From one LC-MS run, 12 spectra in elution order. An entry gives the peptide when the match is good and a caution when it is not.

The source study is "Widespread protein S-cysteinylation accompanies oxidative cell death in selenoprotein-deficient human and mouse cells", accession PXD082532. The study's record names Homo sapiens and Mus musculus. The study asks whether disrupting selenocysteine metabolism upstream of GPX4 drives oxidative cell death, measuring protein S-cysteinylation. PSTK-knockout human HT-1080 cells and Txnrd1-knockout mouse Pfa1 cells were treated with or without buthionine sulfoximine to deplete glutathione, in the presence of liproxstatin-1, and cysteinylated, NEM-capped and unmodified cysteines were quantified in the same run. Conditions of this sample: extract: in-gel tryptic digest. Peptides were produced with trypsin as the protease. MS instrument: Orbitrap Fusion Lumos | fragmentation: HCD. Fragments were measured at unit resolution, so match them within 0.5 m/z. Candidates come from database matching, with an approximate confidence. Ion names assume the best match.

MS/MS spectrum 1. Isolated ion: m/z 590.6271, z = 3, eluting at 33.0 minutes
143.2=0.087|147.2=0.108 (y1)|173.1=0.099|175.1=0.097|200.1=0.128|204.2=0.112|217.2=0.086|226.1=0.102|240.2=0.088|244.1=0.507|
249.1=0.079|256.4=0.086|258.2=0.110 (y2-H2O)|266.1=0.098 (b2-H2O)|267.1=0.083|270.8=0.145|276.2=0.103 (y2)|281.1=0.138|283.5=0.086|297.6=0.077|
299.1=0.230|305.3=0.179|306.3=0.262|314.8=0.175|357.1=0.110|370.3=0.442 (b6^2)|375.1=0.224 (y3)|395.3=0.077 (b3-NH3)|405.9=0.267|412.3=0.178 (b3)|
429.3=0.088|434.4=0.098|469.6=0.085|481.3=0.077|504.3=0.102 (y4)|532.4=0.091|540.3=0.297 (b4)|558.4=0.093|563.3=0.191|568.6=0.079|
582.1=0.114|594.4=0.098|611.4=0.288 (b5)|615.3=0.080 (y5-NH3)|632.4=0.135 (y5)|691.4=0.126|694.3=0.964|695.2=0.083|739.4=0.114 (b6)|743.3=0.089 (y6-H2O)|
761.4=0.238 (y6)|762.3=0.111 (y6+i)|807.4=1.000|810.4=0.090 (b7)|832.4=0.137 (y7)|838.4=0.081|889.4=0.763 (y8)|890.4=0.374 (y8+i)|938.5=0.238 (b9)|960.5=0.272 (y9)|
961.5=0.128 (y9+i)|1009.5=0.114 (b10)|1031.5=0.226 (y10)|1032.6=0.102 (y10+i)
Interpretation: [Acetyl]-QLQQAQAAGAEQEVEK
ID confidence: strong, 85%
Not ruled out: anything else [very weak, 15%]
Bonds covered: 13 of 15

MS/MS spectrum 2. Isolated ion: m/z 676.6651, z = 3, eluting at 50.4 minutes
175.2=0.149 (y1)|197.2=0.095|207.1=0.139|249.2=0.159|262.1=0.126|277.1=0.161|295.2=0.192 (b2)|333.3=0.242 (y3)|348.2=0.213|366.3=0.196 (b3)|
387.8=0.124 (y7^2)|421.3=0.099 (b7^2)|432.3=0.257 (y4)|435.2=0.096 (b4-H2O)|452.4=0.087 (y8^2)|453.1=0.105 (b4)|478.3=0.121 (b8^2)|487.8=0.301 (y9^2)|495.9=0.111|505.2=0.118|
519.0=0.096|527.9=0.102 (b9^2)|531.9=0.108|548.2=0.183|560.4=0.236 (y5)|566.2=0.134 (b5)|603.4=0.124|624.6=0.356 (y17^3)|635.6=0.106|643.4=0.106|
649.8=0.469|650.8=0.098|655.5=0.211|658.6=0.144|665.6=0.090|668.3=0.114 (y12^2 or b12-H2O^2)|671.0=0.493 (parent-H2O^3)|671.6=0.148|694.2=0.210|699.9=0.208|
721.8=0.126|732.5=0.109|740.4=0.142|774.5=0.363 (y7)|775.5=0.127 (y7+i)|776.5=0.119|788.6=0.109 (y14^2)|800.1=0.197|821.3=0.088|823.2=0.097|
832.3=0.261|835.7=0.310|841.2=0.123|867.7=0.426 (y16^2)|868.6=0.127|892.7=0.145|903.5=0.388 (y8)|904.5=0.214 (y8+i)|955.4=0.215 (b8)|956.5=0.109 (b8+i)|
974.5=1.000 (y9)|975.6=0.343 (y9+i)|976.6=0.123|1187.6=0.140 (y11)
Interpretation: [Acetyl]-DHASIQM[Oxidation]NVAEVDKVTGR
ID confidence: moderate, 80%
Not ruled out: anything else [very weak, 20%]

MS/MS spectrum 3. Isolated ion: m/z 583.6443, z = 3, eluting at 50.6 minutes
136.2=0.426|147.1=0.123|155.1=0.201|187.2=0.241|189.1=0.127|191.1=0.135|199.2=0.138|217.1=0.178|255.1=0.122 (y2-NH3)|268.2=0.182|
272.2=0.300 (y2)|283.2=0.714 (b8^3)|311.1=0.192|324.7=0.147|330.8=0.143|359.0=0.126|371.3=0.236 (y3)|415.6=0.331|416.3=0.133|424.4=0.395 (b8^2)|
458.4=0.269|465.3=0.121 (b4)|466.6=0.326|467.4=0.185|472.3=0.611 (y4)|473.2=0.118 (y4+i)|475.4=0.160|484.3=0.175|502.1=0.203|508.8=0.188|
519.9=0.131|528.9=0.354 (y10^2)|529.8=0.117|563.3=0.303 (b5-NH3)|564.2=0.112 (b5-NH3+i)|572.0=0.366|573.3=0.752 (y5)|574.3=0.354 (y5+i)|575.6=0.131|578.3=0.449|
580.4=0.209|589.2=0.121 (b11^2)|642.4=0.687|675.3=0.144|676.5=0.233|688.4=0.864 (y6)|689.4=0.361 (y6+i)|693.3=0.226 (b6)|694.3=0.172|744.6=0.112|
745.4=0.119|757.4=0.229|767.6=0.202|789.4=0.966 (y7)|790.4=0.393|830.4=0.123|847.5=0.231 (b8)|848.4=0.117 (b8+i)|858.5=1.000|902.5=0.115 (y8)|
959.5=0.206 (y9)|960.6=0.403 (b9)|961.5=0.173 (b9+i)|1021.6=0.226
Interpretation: KGEKDIPGLTDTTVPR, carrying a sodium ion in place of a proton (+21.982 Da) at an undetermined site
ID confidence: strong, 90%

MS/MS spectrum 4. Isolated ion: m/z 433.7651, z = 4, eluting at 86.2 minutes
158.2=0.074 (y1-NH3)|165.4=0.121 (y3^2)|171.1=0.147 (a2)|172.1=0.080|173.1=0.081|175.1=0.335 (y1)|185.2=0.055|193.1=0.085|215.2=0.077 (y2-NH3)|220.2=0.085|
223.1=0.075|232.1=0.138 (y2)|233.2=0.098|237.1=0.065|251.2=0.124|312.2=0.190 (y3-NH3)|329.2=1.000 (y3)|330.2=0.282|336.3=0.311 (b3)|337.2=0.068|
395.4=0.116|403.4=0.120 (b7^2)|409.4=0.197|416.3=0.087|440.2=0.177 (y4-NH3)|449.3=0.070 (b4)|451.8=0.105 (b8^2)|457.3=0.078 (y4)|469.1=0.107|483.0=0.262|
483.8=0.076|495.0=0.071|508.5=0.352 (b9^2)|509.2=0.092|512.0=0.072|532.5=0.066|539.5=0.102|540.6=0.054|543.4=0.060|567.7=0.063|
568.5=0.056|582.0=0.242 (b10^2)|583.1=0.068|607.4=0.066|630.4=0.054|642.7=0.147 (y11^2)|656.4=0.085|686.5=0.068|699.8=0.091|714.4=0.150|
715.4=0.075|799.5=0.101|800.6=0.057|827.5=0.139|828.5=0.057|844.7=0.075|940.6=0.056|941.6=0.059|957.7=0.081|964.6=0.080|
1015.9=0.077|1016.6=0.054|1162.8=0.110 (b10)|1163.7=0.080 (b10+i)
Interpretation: VVHLSLRPIFLQPGR
ID confidence: very strong, 99%
Bonds covered: 10 of 14

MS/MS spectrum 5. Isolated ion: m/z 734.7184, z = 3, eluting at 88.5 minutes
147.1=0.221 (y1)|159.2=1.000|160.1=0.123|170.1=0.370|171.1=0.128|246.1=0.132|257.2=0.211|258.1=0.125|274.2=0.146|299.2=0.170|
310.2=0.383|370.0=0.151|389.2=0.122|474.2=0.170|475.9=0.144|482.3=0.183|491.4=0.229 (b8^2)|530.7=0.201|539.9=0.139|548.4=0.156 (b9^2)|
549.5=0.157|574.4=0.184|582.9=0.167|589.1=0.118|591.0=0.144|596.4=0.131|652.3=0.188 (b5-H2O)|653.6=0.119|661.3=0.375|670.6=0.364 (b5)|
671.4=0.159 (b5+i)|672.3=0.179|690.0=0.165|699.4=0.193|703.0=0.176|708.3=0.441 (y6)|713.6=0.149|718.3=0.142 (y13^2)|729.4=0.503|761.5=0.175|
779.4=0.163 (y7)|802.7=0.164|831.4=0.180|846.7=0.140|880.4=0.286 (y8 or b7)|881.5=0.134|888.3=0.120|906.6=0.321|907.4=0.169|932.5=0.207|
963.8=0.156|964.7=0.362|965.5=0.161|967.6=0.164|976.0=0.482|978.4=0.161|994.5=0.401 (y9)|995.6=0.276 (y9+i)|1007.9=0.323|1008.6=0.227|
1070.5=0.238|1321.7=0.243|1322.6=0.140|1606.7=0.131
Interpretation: [Acetyl]-LRKDDPLTNLNTAFDVAEK
ID confidence: moderate, 70%
Not ruled out: anything else [very weak, 30%]

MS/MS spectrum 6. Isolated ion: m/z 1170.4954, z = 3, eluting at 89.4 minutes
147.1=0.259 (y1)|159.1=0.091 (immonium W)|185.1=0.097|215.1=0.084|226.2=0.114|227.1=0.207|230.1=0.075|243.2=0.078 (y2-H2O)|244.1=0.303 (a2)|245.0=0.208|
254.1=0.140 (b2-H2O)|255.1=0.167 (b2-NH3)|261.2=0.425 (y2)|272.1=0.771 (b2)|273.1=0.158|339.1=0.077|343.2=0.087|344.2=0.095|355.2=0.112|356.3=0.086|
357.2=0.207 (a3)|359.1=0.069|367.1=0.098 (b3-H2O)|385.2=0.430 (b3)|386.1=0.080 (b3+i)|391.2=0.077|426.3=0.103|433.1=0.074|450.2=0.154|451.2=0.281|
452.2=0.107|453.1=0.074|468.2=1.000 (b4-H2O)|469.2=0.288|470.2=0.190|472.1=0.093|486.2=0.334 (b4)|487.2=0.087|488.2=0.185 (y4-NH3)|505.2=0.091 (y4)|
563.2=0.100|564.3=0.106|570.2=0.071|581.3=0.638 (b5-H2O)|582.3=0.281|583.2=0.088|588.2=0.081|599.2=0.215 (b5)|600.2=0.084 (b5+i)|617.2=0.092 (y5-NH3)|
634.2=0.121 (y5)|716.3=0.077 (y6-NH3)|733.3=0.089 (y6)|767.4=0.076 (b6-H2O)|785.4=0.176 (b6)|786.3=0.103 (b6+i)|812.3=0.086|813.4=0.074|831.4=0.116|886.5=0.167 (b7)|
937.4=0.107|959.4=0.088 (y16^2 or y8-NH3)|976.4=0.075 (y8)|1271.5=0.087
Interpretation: [Acetyl]-DNLTLWTSDM[Oxidation]QGDGEEQNKEALQDVEDENQ
ID confidence: weak, 40%
Not ruled out: anything else [weak, 60%]

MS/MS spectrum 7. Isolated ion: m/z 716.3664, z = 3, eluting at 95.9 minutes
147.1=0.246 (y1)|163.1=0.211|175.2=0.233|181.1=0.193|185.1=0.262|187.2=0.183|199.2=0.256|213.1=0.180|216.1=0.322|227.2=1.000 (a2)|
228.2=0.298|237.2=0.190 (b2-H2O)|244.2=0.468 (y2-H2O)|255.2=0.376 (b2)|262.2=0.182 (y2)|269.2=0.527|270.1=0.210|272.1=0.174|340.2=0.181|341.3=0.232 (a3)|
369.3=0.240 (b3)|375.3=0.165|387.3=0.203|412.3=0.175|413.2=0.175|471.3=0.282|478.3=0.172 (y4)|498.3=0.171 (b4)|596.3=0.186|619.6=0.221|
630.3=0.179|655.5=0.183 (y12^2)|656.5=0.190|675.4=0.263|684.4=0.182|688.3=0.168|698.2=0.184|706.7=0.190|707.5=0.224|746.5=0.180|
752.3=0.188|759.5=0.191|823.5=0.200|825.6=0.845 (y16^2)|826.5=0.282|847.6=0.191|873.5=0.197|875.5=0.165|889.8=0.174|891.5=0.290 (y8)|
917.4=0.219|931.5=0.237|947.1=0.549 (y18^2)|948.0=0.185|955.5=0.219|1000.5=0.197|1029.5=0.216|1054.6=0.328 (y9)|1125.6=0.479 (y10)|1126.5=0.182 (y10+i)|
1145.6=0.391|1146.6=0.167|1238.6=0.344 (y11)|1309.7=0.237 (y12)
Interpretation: [Acetyl]-VINEPTAAALAYGLDKSEDK
ID confidence: moderate, 80%
Not ruled out: anything else [very weak, 20%]

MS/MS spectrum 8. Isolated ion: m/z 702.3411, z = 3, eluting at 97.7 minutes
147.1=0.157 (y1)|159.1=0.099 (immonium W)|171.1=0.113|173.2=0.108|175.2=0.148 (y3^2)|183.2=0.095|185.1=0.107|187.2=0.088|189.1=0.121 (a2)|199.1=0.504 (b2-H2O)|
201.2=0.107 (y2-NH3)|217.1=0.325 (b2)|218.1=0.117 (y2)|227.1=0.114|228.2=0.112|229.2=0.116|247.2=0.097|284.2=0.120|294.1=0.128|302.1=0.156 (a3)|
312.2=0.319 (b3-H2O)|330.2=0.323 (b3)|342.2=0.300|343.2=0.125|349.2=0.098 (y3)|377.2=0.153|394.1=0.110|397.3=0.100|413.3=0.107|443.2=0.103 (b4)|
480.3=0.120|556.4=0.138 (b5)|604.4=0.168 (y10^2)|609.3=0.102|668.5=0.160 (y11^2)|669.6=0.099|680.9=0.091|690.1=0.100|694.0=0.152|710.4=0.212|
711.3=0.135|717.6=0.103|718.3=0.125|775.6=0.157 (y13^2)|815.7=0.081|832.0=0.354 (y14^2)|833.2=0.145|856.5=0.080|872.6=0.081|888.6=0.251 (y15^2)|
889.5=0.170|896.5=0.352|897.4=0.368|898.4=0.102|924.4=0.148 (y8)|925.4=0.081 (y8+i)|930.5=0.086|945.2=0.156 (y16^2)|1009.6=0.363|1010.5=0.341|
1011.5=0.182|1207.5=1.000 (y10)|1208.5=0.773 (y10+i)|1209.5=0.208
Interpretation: [Acetyl]-SSILLDVKPWDDETDMAK
ID confidence: strong, 85%
Not ruled out: anything else [very weak, 15%]
Bonds covered: 10 of 17

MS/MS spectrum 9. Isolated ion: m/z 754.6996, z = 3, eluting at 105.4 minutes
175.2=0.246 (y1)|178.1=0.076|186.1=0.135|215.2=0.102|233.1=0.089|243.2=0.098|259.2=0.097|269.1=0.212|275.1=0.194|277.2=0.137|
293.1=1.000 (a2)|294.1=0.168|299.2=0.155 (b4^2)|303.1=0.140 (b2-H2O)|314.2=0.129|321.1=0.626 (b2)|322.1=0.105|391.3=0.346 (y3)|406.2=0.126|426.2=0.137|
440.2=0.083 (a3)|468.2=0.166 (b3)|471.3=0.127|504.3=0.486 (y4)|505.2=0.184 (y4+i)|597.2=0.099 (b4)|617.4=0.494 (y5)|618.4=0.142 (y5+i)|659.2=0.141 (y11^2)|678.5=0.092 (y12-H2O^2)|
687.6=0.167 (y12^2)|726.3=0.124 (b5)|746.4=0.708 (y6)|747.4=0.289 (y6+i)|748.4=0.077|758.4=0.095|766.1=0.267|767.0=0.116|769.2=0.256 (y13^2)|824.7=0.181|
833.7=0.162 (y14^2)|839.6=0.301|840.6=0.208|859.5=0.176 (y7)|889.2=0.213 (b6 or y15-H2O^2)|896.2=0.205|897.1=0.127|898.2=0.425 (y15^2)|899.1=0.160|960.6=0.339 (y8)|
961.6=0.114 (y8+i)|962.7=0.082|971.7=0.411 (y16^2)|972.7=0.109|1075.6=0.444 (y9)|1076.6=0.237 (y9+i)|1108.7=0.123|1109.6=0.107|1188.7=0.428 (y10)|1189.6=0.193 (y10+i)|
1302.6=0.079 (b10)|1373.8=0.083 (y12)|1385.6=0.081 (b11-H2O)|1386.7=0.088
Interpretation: [Acetyl]-DYFEEYGKIDTIEIITDR
ID confidence: moderate, 75%
Not ruled out: anything else [very weak, 25%]

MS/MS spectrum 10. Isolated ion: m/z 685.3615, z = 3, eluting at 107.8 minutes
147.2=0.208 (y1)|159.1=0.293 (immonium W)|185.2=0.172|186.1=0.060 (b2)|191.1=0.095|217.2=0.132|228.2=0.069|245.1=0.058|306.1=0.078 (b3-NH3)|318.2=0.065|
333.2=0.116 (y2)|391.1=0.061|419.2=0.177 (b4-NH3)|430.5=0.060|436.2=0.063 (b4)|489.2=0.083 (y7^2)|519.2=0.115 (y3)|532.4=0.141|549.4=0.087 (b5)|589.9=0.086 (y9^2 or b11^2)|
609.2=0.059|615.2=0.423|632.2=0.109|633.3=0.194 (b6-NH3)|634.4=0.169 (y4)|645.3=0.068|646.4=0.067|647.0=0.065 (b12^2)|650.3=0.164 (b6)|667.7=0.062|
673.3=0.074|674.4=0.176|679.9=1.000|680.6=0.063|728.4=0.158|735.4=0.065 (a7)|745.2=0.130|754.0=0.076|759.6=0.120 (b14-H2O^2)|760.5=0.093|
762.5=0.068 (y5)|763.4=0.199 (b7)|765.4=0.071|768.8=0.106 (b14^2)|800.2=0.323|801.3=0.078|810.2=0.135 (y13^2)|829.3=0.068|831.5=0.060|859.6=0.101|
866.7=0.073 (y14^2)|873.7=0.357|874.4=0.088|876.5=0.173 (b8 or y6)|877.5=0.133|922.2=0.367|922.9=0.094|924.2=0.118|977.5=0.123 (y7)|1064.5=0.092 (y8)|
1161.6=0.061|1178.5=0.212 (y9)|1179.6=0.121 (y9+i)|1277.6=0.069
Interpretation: KGDILTLLNSTNKDWWK, carrying a sodium ion in place of a proton (+21.982 Da) at an undetermined site
ID confidence: strong, 90%

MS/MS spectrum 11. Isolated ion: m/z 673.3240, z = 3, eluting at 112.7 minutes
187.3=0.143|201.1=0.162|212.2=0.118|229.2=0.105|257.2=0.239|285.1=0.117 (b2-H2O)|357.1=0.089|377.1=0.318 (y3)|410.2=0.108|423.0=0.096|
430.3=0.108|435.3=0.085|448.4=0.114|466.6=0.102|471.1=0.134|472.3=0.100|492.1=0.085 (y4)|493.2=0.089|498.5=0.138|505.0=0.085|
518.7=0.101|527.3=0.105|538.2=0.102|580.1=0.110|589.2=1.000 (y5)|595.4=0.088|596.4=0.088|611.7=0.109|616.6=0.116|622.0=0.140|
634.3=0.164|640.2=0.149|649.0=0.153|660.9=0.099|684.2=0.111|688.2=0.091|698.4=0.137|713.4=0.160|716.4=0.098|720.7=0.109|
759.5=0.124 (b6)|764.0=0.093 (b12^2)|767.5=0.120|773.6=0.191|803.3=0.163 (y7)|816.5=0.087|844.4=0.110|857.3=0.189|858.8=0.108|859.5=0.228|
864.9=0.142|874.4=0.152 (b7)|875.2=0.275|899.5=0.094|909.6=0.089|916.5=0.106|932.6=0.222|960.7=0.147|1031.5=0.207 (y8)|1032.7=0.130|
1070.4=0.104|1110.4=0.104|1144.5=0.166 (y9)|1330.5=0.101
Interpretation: [Acetyl]-LFTFHADIC[Nethylmaleimide]TLPDTEK
ID confidence: strong, 85%
Not ruled out: anything else [very weak, 15%]
Bonds covered: 7 of 15

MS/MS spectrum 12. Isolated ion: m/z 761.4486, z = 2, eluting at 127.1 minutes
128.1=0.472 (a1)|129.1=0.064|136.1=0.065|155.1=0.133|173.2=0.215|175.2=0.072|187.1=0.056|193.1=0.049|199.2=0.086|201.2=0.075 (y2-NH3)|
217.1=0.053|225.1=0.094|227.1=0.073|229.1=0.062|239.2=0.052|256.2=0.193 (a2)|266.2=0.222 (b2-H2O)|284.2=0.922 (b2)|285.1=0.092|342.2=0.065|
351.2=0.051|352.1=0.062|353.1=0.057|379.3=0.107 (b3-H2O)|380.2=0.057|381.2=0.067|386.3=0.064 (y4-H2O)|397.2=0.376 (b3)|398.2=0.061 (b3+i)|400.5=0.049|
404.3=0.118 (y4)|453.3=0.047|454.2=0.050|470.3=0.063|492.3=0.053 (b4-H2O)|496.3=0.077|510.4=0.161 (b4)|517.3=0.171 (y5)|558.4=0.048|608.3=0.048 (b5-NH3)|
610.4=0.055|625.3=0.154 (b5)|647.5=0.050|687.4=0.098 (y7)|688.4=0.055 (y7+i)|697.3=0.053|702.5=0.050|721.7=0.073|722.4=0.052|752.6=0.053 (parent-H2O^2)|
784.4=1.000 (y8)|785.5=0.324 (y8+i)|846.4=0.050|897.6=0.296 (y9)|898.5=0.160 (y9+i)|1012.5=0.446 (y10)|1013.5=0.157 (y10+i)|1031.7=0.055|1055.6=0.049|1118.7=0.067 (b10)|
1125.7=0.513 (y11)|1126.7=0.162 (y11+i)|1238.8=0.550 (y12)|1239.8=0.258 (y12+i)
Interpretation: [Acetyl]-IQLLDLPGIIEGAK
ID confidence: weak, 50%
Not ruled out: anything else [weak, 50%]